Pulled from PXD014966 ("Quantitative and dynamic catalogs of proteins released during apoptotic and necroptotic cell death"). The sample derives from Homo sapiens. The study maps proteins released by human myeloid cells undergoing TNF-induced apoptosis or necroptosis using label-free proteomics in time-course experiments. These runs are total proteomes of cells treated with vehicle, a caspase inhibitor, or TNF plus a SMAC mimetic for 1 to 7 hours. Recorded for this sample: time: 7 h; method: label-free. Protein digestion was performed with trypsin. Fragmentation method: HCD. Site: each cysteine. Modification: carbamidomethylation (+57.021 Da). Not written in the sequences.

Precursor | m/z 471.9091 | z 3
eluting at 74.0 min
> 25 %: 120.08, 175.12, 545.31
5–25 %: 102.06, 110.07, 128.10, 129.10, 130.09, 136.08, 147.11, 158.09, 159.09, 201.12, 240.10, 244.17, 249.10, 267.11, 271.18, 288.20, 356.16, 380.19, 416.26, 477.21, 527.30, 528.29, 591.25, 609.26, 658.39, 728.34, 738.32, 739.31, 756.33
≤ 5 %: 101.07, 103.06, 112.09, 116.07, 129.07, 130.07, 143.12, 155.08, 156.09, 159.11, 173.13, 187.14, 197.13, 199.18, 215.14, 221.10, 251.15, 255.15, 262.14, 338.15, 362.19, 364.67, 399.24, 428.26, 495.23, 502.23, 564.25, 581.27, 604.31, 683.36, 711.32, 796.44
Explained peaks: {"120.08": "imm. F", "545.31": "y4", "175.12": "y1", "416.26": "y3", "658.39": "y5", "609.26": "b5", "756.33": "b6", "110.07": "imm. H", "267.11": "b2", "249.10": "b2-H2O", "527.30": "y4-H2O", "591.25": "b5-H2O", "380.19": "b3", "102.06": "a1", "288.20": "y2", "738.32": "b6-H2O", "739.31": "b6-NH3", "271.18": "y2-NH3", "728.34": "a6", "477.21": "b4-H2O", "158.09": "y1-NH3", "251.15": "internal HI", "581.27": "a5", "399.24": "y3-NH3", "495.23": "b4", "101.07": "imm. Q", "362.19": "b3-H2O", "112.09": "imm. R-NH3"}
Best match: EHIDNFLEQLR
Posterior probability: 99%
Modified residues: none
Formula: C62H96N18O20
Theoretical neutral mass: 1412.7048 Da
Precursor error: +0.5 ppm
Cleavages seen: 9 of 10
Protein: Mis18-binding protein 1 (MIS18BP1, Q6P0N0)
Protein positions: 469-479
Observed mass: 1412.705 Da